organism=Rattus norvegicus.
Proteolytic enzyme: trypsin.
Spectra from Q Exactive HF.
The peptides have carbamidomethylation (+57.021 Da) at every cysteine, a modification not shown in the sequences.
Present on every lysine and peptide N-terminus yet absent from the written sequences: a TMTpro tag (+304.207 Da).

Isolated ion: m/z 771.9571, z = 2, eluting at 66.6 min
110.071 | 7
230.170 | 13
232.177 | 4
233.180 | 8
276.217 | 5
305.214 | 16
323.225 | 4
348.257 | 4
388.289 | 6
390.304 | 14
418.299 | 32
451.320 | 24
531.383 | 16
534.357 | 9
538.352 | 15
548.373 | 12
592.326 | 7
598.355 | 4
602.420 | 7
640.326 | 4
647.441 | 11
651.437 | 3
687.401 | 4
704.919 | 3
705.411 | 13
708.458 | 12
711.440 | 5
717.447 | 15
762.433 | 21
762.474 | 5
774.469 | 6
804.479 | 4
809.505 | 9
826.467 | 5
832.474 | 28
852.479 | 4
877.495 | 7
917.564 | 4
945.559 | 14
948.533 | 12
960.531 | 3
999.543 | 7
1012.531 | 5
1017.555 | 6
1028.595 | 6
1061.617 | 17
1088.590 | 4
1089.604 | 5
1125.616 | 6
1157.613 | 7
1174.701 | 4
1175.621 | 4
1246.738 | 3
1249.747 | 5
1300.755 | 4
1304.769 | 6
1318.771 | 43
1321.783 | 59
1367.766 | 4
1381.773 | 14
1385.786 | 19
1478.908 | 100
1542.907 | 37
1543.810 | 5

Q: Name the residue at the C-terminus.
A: Lysine [K].

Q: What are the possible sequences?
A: {"IIADDLM[+15.9949]K": "99%"}

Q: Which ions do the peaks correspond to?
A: 451.32 -> y1 +K | 598.36 -> y2 +M[+15.9949] | 711.44 -> y3 +L | 826.47 -> y4 +D | 1012.53 -> y6 +AD | 1125.62 -> y7 +I | 418.30 -> b1 +I | 531.38 -> b2 +I | 602.42 -> b3 +A | 717.45 -> b4 +D | 832.47 -> b5 +D | 945.56 -> b6 +L | 534.36 -> y2-CH4SO | 647.44 -> y3-CH4SO | 762.47 -> y4-CH4SO | 877.50 -> y5-CH4SO | 948.53 -> y6-CH4SO | 1061.62 -> y7-CH4SO | 1028.60 -> b7-CH4SO | 390.30 -> a1 | 804.48 -> a5 | 917.56 -> a6 | 1542.91 -> precursor | 305.21 -> cleaved tag

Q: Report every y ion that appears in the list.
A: y1, y2, y3, y4, y6 and y7.

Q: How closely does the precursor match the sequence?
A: Calculated m/z: 771.9565; error: +0.8 ppm.

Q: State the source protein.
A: Adenylate cyclase type 9 (Adcy9, M0R5U4), residues 341 to 348; it is shared, with other genes numbering 1.

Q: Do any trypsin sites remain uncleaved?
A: It has none.